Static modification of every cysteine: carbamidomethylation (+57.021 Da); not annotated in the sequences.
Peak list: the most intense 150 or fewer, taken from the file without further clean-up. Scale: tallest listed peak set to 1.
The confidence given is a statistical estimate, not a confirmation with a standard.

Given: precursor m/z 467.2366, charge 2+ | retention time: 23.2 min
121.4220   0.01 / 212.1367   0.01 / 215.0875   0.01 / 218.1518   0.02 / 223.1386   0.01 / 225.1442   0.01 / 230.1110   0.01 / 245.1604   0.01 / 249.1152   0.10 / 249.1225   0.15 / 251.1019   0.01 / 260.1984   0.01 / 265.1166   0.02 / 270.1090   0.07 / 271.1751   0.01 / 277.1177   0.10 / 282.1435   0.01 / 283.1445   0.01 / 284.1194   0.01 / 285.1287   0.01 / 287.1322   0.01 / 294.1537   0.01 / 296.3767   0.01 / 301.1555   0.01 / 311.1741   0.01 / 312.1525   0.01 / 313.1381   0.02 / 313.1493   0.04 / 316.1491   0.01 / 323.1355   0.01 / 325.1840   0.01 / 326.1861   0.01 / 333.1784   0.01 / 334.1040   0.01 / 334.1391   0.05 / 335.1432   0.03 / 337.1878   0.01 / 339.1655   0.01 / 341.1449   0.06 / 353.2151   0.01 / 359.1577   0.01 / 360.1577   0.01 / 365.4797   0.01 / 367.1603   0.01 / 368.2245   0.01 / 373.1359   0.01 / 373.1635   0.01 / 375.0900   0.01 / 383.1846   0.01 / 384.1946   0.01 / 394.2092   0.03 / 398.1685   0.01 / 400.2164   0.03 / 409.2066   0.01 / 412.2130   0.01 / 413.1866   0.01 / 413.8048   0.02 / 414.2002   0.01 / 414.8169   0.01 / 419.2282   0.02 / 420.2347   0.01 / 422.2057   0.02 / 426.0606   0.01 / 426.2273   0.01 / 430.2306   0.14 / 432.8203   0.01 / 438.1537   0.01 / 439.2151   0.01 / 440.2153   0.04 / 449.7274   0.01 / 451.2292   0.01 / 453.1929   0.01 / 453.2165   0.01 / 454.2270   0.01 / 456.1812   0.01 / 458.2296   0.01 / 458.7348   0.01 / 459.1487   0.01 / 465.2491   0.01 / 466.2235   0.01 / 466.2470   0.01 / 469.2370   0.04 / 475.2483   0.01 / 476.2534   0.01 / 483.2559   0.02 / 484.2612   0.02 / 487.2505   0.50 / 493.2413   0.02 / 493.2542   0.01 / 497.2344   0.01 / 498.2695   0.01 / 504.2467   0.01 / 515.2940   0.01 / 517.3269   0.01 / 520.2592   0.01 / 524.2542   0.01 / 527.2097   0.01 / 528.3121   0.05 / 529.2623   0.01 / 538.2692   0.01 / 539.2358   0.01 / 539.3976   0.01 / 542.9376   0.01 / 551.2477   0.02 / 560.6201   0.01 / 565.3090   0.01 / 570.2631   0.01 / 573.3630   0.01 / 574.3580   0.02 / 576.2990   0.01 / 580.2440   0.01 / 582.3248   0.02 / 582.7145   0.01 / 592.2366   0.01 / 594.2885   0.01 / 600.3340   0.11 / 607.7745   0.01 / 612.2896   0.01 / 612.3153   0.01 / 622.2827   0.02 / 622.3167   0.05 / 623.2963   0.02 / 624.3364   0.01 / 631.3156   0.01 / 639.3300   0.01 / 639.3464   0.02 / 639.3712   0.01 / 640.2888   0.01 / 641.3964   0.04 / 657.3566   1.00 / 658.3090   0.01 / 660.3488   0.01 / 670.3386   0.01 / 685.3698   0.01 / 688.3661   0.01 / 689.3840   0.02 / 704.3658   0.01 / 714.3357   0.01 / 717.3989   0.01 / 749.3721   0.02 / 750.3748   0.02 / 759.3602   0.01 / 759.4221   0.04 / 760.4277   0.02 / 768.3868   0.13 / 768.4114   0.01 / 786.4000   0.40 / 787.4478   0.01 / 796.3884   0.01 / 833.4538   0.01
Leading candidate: FEGLGPDAK (confidence 99%)
Formula: C42H64N10O14
Theoretical neutral mass: 932.4603 Da
Mass error: -1.8 ppm
Matched intensity: 66%
Bonds covered: 7 of 8
Organism: Caulobacter vibrioides
Precursor neutral mass: 932.459 Da
Residues whose order the peaks leave open: A8-K9
Peaks accounted for:
y2 218.15
a2 249.12
internal GPD 270.11
b2 277.12
y3-17 316.15
y3 333.18
b3 334.14
internal GPDA 341.14
y4-18 412.21
y4 430.23
precursor-18^2 458.23
precursor-18^2 isotope 458.73
y5-18 469.24
a5 476.25
y5 487.25
b5 504.25
y6-18 582.32
y6 600.33
y7-18 639.35
y7 657.36
y8-18 768.39
y8 786.40

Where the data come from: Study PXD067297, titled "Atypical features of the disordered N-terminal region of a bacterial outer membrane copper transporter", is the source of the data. The sample comes from Caulobacter vibrioides NA1000. Conditions of this sample: strain: NA1000; medium: PYE. Enzymatic digestion was performed using trypsin. Acquisition was done on timsTOF Pro.